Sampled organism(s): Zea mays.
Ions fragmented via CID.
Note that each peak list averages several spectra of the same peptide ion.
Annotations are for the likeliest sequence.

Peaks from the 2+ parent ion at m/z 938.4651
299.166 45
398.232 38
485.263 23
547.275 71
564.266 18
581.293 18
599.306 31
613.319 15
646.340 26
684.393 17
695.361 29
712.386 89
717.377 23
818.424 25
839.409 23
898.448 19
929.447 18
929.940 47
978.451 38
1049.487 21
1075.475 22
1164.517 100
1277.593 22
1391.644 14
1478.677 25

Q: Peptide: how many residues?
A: It contains 18 residues.

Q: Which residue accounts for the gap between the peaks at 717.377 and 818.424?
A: The distance between the peaks is 101.047, which fits the residue mass of threonine (T), 101.048.

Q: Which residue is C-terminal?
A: Arginine, i.e. R.

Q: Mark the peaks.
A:
547.275  y5
646.340  y6 +V
717.377  y7 +A
818.424  y8 +T
978.451  y9 +C(+57.02)
1049.487  y10 +A
1164.517  y11 +N(+0.98)
1277.593  y12 +I
1391.644  y13 +N
1478.677  y14 +S
299.166  b3 +AQV
398.232  b4 +V
485.263  b5 +S
599.306  b6 +N
712.386  b7 +I
898.448  b9 +N(+0.98)A
581.293  b6-H2O
695.361  b7-NH3
684.393  a7
929.447  precursor-H2O++
929.940  precursor-NH3++

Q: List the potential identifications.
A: AQVVSNIN(+0.98)AC(+57.02)TAVGDTVR 99%

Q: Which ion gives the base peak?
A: m/z 1164.517 = y11; the last 11 residues (NACTAVGDTVR), charge 1+.